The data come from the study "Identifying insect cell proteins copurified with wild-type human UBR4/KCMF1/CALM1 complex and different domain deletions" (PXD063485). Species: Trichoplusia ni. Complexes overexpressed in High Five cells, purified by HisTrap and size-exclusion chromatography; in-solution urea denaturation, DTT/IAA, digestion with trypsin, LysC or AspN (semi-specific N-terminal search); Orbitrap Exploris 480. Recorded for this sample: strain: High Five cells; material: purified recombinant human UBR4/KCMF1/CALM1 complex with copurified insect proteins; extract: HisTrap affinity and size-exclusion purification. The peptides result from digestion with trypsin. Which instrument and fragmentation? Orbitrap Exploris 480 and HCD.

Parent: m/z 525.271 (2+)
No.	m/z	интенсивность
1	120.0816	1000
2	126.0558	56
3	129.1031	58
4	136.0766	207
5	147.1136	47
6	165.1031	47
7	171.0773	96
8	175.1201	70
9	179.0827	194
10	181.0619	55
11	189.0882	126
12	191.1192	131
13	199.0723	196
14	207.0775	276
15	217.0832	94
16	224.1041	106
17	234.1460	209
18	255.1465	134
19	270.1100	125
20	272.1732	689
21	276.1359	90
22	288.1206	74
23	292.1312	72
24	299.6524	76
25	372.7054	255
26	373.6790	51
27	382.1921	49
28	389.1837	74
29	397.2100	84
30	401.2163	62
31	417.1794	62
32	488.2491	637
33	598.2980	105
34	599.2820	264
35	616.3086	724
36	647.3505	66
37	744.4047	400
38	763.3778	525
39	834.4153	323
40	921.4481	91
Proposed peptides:
1. (carb)-YVPSEQRK	probable
Calculated mass: 1048.5302 Da
Share of listed intensity explained: 19%
Bonds covered: 4 of 7
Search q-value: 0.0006
Protein: Large ribosomal subunit protein eL6 (LOC113503104, A0A7E5WJ27)
Observed mass: 1048.527 Da
Order not fixed by the main ion series: S4-R7
Interpreted peaks: y6 (744.4047), b1 (207.0775), y6(2+) (372.7054), imm Y (136.0766), a1 (179.0827), y5 (647.3505), y1-H2O (129.1031), y1 (147.1136)